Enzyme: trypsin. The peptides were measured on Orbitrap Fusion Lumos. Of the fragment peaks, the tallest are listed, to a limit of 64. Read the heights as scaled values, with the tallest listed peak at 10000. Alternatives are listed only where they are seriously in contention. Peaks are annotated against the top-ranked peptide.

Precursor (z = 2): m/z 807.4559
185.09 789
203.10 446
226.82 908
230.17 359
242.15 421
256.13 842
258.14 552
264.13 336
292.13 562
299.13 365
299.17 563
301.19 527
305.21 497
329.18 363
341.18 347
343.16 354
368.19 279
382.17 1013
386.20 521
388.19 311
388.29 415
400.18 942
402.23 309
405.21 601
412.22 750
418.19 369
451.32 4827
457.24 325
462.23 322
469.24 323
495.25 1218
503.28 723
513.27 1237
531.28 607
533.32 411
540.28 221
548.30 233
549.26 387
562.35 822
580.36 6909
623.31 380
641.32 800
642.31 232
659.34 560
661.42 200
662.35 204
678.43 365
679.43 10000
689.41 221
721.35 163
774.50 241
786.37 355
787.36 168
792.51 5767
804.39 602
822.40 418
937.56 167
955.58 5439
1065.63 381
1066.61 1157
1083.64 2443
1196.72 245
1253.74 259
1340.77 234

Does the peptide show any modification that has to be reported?
Yes. Modification entry: a TMTpro tag on K12.

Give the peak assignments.
451.32 (y1 +K(+304.21)) | 580.36 (y2 +E) | 679.43 (y3 +V) | 792.51 (y4 +I) | 955.58 (y5 +Y) | 1083.64 (y6 +Q) | 1196.72 (y7 +L) | 1253.74 (y8 +G) | 1340.77 (y9 +S) | 203.10 (b2 +TT) | 418.19 (b5 +ASG) | 531.28 (b6 +L) | 659.34 (b7 +Q) | 822.40 (b8 +Y) | 562.35 (y2-H2O) | 661.42 (y3-H2O) | 774.50 (y4-H2O) | 937.56 (y5-H2O) | 1065.63 (y6-H2O) | 1066.61 (y6-NH3) | 533.32 (y6-H2O++) | 185.09 (b2-H2O) | 256.13 (b3-H2O) | 343.16 (b4-H2O) | 400.18 (b5-H2O) | 513.27 (b6-H2O) | 641.32 (b7-H2O) | 642.31 (b7-NH3) | 804.39 (b8-H2O) | 503.28 (a6) | 242.15 (int. LQ) | 258.14 (int. SGL) | 264.13 (int. QY-CO) | 292.13 (int. QY) | 299.17 (int. GLQ) | 329.18 (int. ASGL) | 386.20 (int. SGLQ) | 405.21 (int. LQY) | 462.23 (int. GLQY) | 305.21 (intact tag)

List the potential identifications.
TTASGLQYIVEK(+304.21) (confidence 0.99)

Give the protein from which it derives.
Peptidyl-prolyl cis-trans isomerase (fkpA, Q6MK44), residues 117 to 128.

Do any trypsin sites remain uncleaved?
Count: 0.